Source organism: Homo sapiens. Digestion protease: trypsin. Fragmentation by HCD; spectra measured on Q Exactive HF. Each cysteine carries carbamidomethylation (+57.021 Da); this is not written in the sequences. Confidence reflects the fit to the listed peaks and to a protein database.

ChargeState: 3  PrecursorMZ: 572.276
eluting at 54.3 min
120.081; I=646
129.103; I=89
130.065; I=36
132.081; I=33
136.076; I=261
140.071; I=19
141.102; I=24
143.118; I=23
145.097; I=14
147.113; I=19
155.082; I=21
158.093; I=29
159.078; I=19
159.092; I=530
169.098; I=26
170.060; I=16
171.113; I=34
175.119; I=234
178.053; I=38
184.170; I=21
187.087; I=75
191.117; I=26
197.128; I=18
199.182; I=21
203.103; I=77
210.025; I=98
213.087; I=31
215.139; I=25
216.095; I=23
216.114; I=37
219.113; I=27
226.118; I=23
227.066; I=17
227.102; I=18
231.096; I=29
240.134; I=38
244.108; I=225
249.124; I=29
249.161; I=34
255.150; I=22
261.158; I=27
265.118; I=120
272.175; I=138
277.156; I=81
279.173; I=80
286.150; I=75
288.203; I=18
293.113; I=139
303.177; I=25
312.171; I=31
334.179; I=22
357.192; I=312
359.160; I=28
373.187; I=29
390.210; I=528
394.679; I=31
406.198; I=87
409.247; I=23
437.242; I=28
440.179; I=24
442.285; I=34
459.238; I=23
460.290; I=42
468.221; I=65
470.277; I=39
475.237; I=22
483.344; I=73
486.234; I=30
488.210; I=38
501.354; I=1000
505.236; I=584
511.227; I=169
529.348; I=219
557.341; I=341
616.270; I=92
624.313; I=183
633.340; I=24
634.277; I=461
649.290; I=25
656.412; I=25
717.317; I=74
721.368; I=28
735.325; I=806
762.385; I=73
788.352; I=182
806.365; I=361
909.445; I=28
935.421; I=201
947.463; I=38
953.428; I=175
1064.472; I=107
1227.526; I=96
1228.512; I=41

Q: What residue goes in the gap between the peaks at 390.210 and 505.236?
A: Peak-to-peak difference 115.026; matches aspartate (D), residue mass 115.027.

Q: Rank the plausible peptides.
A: LGWIYEFATEDSQR
Conf.: 99%

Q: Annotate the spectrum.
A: immonium F (120.081) | immonium Y (136.076) | a2 (143.118) | y1-NH3 (158.093) | immonium W (159.092) | b2 (171.113) | y1 (175.119) | internal-FA-CO (191.117) | internal-TE-CO (203.103) | internal-TE-H2O (213.087) | internal-GW-CO (216.114) | internal-FA (219.113) | internal-TE (231.096) | internal-GW (244.108) | internal-IY-CO (249.161) | internal-YE-CO (265.118) | internal-IY (277.156) | y2-NH3 (286.150) | internal-YE (293.113) | y2 (303.177) | b3 (357.192) | y6-H2O^2 (359.160) | y3-NH3 (373.187) | y3 (390.210) | y7-H2O^2 (394.679) | internal-IYE (406.198) | internal-YEF (440.179) | b4 (470.277) | y4-NH3 (488.210) | y4 (505.236) | y5-H2O (616.270) | b5 (633.340) | y5 (634.277) | y6-H2O (717.317) | y6 (735.325) | b6 (762.385) | y7-H2O (788.352) | y7 (806.365) | b7 (909.445) | y8-H2O (935.421) | y8 (953.428) | y9-H2O (1064.472) | y10-H2O (1227.526) | y10-NH3 (1228.512)

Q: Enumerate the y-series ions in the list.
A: y1, y2, y3, y4, y5, y6, y7 and y8.

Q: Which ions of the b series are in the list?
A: b2, b3, b4, b5, b6 and b7.

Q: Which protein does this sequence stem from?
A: Protein yippee-like 5 (YPEL5, P62699), residues 80 to 93.

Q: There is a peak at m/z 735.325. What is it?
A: You are looking at y6 at m/z 735.325, which corresponds to the last 6 residues (TEDSQR), charge 1+.